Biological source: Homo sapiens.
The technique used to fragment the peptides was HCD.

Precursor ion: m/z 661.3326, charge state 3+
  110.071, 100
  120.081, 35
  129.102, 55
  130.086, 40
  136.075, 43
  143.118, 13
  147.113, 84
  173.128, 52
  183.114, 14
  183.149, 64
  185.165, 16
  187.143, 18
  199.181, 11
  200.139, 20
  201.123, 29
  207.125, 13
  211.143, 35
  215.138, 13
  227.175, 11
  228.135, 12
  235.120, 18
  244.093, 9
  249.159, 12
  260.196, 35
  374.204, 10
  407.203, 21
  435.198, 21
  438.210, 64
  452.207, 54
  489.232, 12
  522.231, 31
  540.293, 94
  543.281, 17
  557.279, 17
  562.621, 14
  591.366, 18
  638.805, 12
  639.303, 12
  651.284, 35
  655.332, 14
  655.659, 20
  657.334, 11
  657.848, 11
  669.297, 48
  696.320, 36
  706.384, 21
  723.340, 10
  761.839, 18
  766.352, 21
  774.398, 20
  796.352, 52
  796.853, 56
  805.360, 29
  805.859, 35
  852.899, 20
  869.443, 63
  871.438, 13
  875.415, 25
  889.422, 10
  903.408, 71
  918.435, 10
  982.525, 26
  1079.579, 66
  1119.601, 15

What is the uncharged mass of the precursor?
It is 1980.976 Da, since (m/z − 1.00728) × 3 gives that value.

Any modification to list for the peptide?
Yes. On the peptide: cyclisation to pyroglutamate on the N-terminus.

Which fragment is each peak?
immonium H 110.071; immonium F 120.081; y1-H2O 129.102; y1-NH3 130.086; immonium Y 136.075; y1 147.113; int SL-CO 173.128; a2 183.114; int PL-CO 183.149; y3++ 187.143; int LL-CO 199.181; int SL 201.123; int PH-CO 207.125; int PL 211.143; int LL 227.175; int PH 235.120; y2 260.196; int PLY 374.204; a4 407.203; b4 435.198; b8++ 452.207; int PLYD 489.232; b5 522.231; y9++ 540.293; b10++ 557.279; b11++ 638.805; b11++ 13C 639.303; b6-H2O 651.284; prec-H2O+++ 655.332; prec-NH3+++ 655.659; b6 669.297; b12++ 696.320; y6 706.384; int PHPLYD 723.340; b13++ 761.839; b7 766.352; y13++ 774.398; b14-H2O++ 796.352; b14-NH3++ 796.853; b14++ 805.360; b14++ 13C 805.859; b15-H2O++ 852.899; y7 869.443; a8 875.415; b8 903.408; b16++ 918.435; y8 982.525; y9 1079.579

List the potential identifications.
[Gln->pyro-Glu]-QVSHSFPHPLYDMSLLK
Assignment confidence: 99%
Alternatives: n/a

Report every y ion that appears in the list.
y1, y2, y3, y6, y7, y8, y9 and y13.

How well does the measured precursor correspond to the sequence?
The deviation from the calculated m/z of 661.3329 is -0.4 ppm.

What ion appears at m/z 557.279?
m/z 557.279 is assigned as b10++, that is, the first 10 residues (QVSHSFPHPL), charge 2+.